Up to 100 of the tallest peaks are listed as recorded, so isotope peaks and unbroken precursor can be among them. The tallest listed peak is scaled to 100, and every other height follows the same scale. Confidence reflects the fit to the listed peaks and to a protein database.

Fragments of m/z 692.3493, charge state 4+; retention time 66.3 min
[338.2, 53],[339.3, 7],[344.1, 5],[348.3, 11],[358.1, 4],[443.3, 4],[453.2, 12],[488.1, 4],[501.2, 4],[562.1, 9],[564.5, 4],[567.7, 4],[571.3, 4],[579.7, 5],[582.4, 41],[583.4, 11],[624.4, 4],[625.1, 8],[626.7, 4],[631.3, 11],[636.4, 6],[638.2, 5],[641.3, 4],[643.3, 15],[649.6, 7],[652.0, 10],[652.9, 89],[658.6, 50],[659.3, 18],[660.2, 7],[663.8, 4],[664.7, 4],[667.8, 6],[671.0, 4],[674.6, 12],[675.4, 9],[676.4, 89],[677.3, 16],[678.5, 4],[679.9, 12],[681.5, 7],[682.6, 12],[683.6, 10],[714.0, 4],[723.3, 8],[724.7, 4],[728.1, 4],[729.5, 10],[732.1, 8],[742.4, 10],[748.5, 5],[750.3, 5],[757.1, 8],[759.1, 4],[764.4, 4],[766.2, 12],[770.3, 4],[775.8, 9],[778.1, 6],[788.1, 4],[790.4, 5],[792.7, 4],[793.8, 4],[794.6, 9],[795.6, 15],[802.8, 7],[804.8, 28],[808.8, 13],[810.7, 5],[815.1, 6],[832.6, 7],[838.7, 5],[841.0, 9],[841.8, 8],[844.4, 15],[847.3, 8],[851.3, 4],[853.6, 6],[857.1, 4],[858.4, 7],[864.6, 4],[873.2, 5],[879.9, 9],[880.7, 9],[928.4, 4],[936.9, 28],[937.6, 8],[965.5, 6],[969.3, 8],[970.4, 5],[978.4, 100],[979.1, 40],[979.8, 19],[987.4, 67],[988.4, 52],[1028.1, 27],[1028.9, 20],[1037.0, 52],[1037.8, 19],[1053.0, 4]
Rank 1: DLDVLVKEMC[+57.0215]EKLLANTVIEDYR
Confidence: high, 95%
Other candidates: none found
Monoisotopic mass: 2765.3980 Da; Precursor mass error: -10.8 ppm; Matched intensity: 27%; Backbone bonds with an ion: 10 of 22; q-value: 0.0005; Protein's organism: Bacillus subtilis; Neutral mass: 2765.368 Da; Residues the ladder does not order: D1-D3, L5-L14, Y22-R23
Peak assignments: 338.2 [y2], 344.1 [b3], 348.3 [y5^2+], 443.3 [b4], 453.2 [y3], 582.4 [y4], 583.4 [y4 isotope], 658.6 [b17^3+], 794.6 [y6], 844.4 [b14^2+], 879.9 [b15^2+], 936.9 [b16^2+], 987.4 [b17^2+], 1037.0 [b18^2+]

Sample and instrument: Species sampled: Bacillus subtilis subsp. subtilis str. 168. Recorded for this sample: strain: 168 trp+; material: cells (intracellular proteins); extract: Arg-C digest; method: LTQ Orbitrap Elite, CID. The technique used to fragment the peptides was CID. Fragment tolerance: 0.5 m/z.